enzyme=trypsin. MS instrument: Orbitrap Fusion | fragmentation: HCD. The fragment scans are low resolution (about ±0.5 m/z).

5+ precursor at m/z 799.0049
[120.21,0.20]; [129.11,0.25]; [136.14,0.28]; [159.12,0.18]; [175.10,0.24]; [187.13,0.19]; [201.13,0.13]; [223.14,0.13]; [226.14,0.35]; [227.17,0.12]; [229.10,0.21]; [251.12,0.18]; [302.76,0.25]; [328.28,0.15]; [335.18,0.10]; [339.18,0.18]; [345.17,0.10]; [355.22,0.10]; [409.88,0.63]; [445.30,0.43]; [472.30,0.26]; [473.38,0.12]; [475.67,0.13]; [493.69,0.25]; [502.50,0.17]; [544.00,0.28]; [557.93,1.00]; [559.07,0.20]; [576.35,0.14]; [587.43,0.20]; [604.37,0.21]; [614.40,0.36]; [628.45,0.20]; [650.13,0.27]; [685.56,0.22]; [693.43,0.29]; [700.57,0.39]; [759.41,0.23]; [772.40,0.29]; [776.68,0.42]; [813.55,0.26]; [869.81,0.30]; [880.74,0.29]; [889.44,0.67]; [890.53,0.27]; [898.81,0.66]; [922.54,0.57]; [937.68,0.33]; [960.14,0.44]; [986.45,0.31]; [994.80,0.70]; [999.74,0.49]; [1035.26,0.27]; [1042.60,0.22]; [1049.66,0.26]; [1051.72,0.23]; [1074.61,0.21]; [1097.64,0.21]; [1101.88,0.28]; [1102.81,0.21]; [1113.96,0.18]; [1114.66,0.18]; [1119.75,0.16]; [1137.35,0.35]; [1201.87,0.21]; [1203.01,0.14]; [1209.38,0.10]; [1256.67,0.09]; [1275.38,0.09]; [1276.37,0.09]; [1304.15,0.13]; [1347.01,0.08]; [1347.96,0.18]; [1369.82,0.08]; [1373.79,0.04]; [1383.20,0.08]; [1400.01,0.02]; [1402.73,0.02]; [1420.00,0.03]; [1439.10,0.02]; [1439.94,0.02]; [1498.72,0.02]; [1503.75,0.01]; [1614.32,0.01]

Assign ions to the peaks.
175.10  y1 +R
472.30  y4 +LLA
587.43  y5 +D
700.57  y6 +L
813.55  y7 +L
628.45  y11 2+
1369.82  y12 +N
685.56  y12 2+
880.74  y15 2+ +FDK
994.80  y17 2+ +NN
1101.88  y19 2+ +TI
1137.35  y20 2+ +A
1201.87  y21 2+ +E
1275.38  y22 2+ +F
1304.15  y23 2+ +G
869.81  y23 3+
1347.01  y24 2+ +S
898.81  y24 3+
1383.20  y25 2+ +A
922.54  y25 3+
1439.10  y26 2+ +L
960.14  y26 3+
1035.26  y28 3+ +PQ
251.12  b2 +HL
604.37  b5 +SEH
302.76  b5 2+
409.88  b7 2+ +VD
889.44  b8 +A
445.30  b8 2+
986.45  b9 +P
493.69  b9 2+
1114.66  b10 +Q
557.93  b10 2+
614.40  b11 2+ +L
650.13  b12 2+ +A
693.43  b13 2+ +S
229.10  y2-NH3
1373.79  y25-H2O 2+
223.14  a2
576.35  a5
120.21  imm. F
890.53  b8 iso1

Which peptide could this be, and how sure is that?
- HLSEHVDAPQLASGFEATINNFDKNFSAHLLDLLAR, probability 0.99